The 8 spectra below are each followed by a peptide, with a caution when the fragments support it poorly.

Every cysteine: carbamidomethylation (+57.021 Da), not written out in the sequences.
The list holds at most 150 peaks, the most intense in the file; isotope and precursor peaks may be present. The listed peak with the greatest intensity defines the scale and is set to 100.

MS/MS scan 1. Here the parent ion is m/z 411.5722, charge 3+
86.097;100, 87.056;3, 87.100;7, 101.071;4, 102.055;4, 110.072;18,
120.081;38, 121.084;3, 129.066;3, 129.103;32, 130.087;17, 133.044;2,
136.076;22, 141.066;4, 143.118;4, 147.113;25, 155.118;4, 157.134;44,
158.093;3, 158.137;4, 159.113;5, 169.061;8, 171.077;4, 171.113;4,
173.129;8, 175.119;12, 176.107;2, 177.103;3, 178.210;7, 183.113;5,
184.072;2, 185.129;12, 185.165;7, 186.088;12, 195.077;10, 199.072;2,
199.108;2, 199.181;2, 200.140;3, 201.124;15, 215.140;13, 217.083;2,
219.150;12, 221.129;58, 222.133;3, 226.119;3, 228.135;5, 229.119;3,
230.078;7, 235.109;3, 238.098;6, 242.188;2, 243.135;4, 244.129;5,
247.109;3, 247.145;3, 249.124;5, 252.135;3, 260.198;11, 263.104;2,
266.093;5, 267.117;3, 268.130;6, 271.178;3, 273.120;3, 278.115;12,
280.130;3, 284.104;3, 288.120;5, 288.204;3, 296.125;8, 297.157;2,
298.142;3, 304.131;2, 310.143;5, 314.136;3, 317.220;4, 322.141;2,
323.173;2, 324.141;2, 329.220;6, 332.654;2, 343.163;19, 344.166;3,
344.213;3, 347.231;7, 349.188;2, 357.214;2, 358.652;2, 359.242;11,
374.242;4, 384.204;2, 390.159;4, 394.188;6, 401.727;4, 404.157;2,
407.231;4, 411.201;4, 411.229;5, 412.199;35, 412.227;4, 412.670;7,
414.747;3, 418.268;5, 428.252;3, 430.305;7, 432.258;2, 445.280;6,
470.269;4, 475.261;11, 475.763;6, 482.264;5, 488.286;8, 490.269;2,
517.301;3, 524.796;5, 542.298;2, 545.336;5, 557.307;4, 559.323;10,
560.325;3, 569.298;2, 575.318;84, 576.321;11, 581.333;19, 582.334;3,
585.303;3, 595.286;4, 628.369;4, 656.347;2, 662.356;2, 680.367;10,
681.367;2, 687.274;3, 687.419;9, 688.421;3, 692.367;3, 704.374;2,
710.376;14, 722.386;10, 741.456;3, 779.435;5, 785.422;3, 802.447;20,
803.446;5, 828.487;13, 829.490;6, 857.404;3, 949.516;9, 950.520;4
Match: IGLSKTW[Oxidation]NGIK
Confidence: near certain
Ions assigned: 86.097: imm(L/I) | 87.056: imm(N) | 87.100: imm(L/I) M+1 | 129.103: y1-H2O | 130.087: y1-NH3 | 143.118: a2 | 147.113: y1 | 159.113: y3^2 | 171.113: b2 | 242.188: y2-H2O | 260.198: y2 | 317.220: y3 | 329.220: LSK internal | 401.727: b7^2 | 475.261: y8^2 | 475.763: y8^2 M+1 | 785.422: b7-NH3 | 802.447: b7 | 803.446: b7 M+1 | 949.516: y8 | 950.520: y8 M+1

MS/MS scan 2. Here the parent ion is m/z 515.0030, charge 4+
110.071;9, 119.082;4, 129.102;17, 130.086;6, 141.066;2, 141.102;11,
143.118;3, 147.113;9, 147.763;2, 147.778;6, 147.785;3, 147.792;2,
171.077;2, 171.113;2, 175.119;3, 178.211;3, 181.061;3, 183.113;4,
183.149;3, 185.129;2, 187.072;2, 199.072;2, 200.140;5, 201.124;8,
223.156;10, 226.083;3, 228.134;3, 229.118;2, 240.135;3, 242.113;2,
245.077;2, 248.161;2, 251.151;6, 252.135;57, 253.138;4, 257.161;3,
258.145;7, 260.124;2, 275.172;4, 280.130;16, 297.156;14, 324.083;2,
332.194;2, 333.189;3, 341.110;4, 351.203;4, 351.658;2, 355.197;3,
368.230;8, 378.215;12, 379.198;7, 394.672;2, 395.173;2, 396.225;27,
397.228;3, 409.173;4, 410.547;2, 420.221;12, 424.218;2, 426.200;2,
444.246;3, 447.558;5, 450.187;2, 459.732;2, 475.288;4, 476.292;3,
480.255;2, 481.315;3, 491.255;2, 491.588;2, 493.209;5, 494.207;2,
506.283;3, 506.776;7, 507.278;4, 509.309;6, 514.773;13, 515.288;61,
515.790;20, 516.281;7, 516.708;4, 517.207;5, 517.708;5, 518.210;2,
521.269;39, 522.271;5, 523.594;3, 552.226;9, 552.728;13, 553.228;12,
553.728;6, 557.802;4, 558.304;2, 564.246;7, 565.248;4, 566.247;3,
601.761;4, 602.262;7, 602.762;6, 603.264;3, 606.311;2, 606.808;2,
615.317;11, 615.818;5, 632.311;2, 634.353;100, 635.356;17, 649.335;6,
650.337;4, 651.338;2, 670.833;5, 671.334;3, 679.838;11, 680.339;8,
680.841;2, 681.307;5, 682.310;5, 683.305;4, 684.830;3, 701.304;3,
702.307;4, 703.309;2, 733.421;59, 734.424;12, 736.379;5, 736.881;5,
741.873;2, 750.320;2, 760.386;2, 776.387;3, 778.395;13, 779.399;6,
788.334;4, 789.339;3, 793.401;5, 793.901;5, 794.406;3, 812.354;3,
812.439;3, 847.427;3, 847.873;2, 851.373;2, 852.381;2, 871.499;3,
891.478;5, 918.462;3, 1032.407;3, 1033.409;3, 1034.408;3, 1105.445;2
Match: not identified

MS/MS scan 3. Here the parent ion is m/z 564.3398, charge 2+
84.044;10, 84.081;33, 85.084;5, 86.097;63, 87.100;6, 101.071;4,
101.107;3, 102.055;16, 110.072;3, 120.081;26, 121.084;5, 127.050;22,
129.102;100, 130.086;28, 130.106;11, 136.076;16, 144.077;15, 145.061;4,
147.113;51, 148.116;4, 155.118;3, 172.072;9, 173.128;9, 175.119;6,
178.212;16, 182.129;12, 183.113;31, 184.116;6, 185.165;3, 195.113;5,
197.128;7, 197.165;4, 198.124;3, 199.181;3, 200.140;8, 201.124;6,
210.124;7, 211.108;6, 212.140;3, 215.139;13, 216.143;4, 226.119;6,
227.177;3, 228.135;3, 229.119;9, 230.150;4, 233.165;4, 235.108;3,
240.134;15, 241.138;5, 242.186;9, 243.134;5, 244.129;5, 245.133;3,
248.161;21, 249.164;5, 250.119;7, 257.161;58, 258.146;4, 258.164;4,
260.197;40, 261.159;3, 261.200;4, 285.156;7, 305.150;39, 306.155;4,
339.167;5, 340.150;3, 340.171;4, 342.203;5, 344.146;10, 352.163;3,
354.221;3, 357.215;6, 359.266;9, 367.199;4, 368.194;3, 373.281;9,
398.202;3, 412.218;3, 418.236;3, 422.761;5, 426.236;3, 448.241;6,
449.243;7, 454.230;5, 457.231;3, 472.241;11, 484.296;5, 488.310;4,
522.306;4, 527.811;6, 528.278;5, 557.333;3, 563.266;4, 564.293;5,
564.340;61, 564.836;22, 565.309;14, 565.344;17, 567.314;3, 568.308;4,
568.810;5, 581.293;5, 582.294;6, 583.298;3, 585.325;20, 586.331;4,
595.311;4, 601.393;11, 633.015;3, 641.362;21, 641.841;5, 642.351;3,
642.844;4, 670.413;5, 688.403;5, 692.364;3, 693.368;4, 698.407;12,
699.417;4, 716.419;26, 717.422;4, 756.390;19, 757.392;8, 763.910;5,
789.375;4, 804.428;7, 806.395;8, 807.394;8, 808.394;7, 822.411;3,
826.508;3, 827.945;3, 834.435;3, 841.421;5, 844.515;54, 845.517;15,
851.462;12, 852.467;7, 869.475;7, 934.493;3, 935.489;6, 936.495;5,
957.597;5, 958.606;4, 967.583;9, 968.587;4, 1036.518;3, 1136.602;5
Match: [Acetyl]-KLQDIN[Deamidated]LIK
Confidence: near certain
Ions assigned: 84.044: imm(Q-NH3) | 84.081: imm(K-NH3) | 85.084: imm(K-NH3) M+1 | 86.097: imm(L/I) | 87.100: imm(L/I) M+1 | 101.071: imm(Q) | 101.107: imm(K) | 129.102: y1-H2O | 130.086: y1-NH3 | 130.106: y1-H2O M+1 | 147.113: y1 | 148.116: y1 M+1 | 242.186: y2-H2O | 260.197: y2 | 261.200: y2 M+1 | 342.203: IN[Deamidated]L internal | 344.146: DIN[Deamidated] internal | 373.281: y3 | 457.231: DIN[Deamidated]L internal | 488.310: y4 | 564.340: parent^2 | 564.836: parent^2 M+1 | 565.344: parent^2 M+2 | 601.393: y5 | 698.407: y6-H2O | 699.417: y6-H2O M+1 | 716.419: y6 | 717.422: y6 M+1

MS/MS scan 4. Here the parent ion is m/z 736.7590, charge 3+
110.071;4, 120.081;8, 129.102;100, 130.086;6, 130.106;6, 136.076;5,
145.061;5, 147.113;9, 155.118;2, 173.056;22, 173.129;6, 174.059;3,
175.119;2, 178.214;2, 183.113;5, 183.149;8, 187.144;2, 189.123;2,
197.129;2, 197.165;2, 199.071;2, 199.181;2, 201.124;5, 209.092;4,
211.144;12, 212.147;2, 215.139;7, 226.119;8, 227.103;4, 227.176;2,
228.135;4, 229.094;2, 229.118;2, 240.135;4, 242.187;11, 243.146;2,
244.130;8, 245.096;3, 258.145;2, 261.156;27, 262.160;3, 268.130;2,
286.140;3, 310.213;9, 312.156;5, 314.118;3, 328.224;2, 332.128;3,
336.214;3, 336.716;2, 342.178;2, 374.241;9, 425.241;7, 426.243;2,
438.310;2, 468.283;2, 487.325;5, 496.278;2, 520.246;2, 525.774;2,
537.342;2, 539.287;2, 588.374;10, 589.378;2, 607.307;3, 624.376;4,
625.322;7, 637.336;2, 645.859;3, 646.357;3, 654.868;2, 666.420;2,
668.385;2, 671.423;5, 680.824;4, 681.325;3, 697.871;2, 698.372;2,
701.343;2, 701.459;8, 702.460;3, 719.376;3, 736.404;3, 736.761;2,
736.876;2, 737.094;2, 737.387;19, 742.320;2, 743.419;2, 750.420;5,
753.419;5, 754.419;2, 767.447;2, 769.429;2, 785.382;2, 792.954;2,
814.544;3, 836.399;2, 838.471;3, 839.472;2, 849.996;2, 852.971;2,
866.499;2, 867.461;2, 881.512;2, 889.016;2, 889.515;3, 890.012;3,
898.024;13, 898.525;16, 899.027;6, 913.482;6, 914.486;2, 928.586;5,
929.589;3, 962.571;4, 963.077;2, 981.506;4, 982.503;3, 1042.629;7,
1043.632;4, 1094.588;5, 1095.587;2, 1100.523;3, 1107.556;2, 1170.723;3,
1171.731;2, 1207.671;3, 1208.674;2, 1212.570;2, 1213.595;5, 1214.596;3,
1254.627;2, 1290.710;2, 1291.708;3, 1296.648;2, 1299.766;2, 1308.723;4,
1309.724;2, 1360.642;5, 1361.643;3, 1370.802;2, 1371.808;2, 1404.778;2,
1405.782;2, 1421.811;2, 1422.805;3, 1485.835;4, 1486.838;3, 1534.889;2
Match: [Acetyl]-EIKPLVDAEKNNLLTLINK with an M+1 precursor
Confidence: near certain
Ions assigned: 129.102: y1-H2O | 130.086: y1-NH3 | 130.106: y1-H2O M+1 | 147.113: y1 | 243.146: y2-H2O | 244.130: y2-NH3 | 261.156: y2 | 262.160: y2 M+1 | 286.140: VDA internal | 310.213: PLV internal | 328.224: LLT internal | 342.178: NNL internal | 374.241: y3 | 425.241: PLVD internal | 426.243: PLVD internal M+1 | 438.310: KPLV internal | 487.325: y4 | 496.278: PLVDA internal | 588.374: y5 | 589.378: y5 M+1 | 625.322: PLVDAE internal | 701.459: y6 | 702.460: y6 M+1 | 743.419: y13^2 | 792.954: y14^2 | 814.544: y7 | 889.016: y16-H2O^2 | 889.515: y16-NH3^2 | 890.012: y16-NH3^2 M+1 | 898.024: y16^2 | 898.525: y16^2 M+1 | 899.027: y16^2 M+2 | 928.586: y8 | 929.589: y8 M+1 | 1042.629: y9 | 1043.632: y9 M+1 | 1170.723: y10 | 1171.731: y10 M+1 | 1299.766: y11 | 1370.802: y12 | 1371.808: y12 M+1 | 1485.835: y13 | 1486.838: y13 M+1

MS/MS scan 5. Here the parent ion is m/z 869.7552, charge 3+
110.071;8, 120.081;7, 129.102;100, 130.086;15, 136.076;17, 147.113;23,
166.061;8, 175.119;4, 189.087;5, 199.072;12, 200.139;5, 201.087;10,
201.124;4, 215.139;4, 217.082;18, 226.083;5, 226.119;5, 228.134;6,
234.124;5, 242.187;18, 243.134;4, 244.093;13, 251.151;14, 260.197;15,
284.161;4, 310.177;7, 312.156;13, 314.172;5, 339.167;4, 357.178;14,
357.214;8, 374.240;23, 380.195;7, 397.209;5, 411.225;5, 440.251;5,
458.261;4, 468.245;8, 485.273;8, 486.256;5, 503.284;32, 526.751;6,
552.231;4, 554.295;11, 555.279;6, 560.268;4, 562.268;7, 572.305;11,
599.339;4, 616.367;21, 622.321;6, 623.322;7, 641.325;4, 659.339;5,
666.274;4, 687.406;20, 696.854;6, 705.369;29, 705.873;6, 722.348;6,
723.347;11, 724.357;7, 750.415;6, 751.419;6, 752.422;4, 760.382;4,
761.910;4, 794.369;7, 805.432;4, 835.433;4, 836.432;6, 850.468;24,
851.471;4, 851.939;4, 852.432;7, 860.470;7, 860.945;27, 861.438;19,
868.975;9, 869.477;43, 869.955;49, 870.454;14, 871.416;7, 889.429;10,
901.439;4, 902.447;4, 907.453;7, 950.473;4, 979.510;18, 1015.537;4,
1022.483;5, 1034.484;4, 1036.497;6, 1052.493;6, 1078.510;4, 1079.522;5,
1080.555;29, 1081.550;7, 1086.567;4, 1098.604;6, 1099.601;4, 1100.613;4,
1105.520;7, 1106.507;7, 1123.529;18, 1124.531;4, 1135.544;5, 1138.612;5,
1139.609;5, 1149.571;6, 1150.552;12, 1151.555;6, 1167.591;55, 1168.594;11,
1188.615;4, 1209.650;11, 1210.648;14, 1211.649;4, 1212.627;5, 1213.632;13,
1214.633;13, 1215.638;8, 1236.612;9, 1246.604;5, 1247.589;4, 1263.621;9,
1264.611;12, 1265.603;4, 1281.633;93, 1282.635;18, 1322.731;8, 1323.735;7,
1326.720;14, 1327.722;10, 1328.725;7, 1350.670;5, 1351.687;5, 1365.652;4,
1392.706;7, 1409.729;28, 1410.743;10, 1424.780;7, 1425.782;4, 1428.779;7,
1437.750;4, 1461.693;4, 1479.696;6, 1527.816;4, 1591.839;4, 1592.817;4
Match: no peptide assigned

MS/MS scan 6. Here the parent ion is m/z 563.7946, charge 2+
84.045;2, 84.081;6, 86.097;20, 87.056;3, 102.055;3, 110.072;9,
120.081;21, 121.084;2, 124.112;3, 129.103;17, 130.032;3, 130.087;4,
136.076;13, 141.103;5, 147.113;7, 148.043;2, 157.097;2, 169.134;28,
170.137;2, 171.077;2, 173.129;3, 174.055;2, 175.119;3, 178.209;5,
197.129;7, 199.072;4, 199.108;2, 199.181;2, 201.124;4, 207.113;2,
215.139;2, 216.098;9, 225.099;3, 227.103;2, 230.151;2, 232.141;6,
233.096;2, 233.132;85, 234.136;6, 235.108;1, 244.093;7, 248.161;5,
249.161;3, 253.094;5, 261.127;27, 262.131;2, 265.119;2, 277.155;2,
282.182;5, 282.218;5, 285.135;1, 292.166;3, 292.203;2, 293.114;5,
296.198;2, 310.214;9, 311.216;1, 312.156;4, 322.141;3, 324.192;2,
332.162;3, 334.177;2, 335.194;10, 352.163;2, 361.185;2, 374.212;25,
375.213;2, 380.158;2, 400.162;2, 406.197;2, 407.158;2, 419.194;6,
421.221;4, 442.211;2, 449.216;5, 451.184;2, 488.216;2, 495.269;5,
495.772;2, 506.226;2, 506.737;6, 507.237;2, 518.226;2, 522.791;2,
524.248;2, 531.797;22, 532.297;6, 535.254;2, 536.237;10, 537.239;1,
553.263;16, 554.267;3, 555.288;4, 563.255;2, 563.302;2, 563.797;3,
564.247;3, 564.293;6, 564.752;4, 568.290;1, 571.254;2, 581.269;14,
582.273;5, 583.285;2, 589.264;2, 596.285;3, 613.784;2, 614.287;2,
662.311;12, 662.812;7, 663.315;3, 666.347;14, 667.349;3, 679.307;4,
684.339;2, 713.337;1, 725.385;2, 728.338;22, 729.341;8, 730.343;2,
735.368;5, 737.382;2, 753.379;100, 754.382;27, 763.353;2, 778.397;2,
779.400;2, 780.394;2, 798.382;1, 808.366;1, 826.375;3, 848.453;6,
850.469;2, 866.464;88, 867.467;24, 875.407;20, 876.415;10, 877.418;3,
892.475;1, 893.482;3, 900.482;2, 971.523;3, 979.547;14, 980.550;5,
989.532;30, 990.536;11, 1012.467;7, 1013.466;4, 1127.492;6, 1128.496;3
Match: not identified

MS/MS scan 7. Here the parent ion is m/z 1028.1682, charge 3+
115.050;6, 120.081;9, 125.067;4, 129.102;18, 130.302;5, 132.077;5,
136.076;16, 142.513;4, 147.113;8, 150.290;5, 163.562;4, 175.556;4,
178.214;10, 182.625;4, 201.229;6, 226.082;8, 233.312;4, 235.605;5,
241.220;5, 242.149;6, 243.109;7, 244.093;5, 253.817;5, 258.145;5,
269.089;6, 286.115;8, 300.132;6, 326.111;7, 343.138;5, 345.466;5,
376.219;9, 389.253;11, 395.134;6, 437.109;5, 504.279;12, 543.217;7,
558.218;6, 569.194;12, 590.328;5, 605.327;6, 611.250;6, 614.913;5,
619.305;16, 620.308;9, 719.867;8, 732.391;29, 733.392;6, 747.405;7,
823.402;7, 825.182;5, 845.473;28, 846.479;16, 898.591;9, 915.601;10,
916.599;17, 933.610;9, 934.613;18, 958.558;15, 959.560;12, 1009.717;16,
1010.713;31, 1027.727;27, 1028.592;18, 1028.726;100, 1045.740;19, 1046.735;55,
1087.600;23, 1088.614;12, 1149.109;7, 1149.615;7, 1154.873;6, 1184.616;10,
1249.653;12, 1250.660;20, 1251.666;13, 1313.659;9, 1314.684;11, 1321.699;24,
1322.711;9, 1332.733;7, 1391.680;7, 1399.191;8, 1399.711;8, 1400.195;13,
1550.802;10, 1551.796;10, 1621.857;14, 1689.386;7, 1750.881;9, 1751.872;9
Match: [Acetyl]-N[Deamidated]QGNEEAASIFKEATQAYEILIDDNKK
Confidence: likely
Close rivals: [Acetyl]-NQ[Deamidated]GNEEAASIFKEATQAYEILIDDNKK - long shot; [Acetyl]-NQGN[Deamidated]EEAASIFKEATQAYEILIDDNKK - long shot
Same sequence; the site is what is uncertain.
Ions assigned, taking the likeliest candidate: 120.081: imm(F) | 129.102: y1-H2O | 136.076: imm(Y) | 147.113: y1 | 300.132: QGN internal | 389.253: y3 | 504.279: y4 | 569.194: b5-NH3 | 619.305: y5 | 620.308: y5 M+1 | 732.391: y6 | 733.392: y6 M+1 | 845.473: y7 | 846.479: y7 M+1 | 958.558: y8 | 959.560: y8 M+1 | 1087.600: y9 | 1088.614: y9 M+1 | 1149.109: y20^2 | 1149.615: y20^2 M+1 | 1184.616: y21^2 | 1250.660: y10 | 1251.666: y10 M+1 | 1313.659: y23^2 | 1321.699: y11 | 1322.711: y11 M+1 | 1399.191: y25^2 | 1399.711: y25^2 M+1 | 1400.195: y25^2 M+2 | 1550.802: y13 | 1551.796: y13 M+1 | 1621.857: y14 | 1750.881: y15 | 1751.872: y15 M+1

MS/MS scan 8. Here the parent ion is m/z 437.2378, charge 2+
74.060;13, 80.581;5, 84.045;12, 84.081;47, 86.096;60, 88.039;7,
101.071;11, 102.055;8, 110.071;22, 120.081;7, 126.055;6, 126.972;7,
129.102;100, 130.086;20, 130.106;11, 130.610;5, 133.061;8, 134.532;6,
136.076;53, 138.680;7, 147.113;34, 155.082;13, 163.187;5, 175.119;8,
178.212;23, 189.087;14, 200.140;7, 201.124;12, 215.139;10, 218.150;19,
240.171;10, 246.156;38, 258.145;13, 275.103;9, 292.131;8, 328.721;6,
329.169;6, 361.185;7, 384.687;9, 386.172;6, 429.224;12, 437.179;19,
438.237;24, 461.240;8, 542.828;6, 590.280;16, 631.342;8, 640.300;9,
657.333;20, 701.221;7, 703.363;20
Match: [Acetyl]-KIENEAK
Confidence: near certain
Ions assigned: 84.045: imm(E-H2O) | 84.081: imm(K-NH3) | 86.096: imm(L/I) | 102.055: imm(E) | 129.102: y1-H2O | 130.086: y1-NH3 | 130.106: y1-H2O M+1 | 147.113: y1 | 200.140: y2-H2O | 201.124: y2-NH3 | 218.150: y2 | 461.240: y4 | 590.280: y5 | 703.363: y6

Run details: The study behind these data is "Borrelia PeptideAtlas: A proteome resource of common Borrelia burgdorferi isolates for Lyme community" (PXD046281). Sample: Borreliella burgdorferi. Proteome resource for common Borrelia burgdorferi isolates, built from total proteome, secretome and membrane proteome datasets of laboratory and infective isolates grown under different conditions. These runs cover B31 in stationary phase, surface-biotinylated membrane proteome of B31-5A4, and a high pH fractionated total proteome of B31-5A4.